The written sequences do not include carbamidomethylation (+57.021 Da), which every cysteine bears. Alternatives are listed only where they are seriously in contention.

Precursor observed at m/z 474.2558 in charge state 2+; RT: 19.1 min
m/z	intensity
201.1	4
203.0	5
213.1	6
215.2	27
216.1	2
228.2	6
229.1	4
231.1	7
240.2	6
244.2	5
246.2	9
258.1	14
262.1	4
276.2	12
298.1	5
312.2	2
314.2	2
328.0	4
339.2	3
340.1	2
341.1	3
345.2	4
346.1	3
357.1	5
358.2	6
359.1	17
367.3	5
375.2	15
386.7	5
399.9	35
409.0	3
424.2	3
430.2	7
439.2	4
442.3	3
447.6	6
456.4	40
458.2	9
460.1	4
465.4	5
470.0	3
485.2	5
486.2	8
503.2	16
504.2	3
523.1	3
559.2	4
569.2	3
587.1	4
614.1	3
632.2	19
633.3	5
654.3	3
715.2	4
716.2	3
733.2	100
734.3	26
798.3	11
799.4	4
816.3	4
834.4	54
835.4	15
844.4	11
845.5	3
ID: LTTEQVEK - very strong, 99%
Modifications: none; Precursor mass error: -0.1 ppm; Explained intensity: 52%; Backbone bonds with an ion: 6 of 7; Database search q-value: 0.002; Observed mass: 946.497 Da
Matched peaks: b2 at 215.2 | y2-H2O at 258.1 | y2 at 276.2 | b3-H2O at 298.1 | y3 at 375.2 | y4-H2O at 485.2 | y4-NH3 at 486.2 | y4 at 503.2 | y4 iso1 at 504.2 | y5 at 632.2 | y5 iso1 at 633.3 | b6-H2O at 654.3 | y6 at 733.2 | y6 iso1 at 734.3 | y7 at 834.4 | y7 iso1 at 835.4

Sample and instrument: The sample was prepared from Bacillus subtilis subsp. subtilis NCIB 3610 = ATCC 6051 = DSM 10. Sample details: strain: NCIB 3610; material: pellicle biofilm cells; time: 28 h. Peptides were produced with trypsin as the protease. Note that fragmentation was by HCD. Fragment m/z values are accurate only to about 0.5.